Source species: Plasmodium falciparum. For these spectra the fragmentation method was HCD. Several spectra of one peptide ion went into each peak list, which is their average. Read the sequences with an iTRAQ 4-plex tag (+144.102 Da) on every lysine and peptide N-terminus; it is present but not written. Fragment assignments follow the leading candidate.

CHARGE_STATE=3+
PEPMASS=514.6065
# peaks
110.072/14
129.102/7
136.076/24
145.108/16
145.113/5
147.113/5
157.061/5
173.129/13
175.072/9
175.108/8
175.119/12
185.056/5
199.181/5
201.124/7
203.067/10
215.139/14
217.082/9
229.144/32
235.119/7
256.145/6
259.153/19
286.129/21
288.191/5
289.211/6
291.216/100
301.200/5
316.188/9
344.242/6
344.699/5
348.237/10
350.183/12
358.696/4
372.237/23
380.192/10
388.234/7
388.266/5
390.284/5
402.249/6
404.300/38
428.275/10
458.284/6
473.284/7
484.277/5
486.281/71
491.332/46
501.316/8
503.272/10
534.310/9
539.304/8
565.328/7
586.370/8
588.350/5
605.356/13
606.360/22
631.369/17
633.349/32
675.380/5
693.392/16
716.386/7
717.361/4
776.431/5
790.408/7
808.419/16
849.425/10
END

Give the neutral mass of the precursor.
It comes to 1540.798 Da, via (m/z − 1.00728) × 3.

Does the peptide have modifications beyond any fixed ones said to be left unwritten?
No, nothing to report.

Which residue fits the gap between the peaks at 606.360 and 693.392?
Between the peaks lies a gap of 87.032, matching serine (S), for which the residue mass is 87.032.

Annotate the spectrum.
291.22 = y1 +K, 404.30 = y2 +L, 491.33 = y3 +S, 606.36 = y4 +D, 693.39 = y5 +S, 808.42 = y6 +D, 259.15 = b1 +N, 372.24 = b2 +I, 486.28 = b3 +N, 633.35 = b4 +F, 849.43 = b6 +TD, 588.35 = y4-H2O, 675.38 = y5-H2O, 790.41 = y6-H2O, 716.39 = b5-H2O, 344.24 = a2, 458.28 = a3, 605.36 = a4, 173.13 = int(SL-CO), 175.07 = int(DS-CO), 185.06 = int(DS-H2O), 201.12 = int(SL), 203.07 = int(DS), 217.08 = int(TD), 145.11 = tag ion

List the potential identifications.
{"NINFTDSDSLK": "99%"}

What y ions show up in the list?
y1, y2, y3, y4, y5 and y6.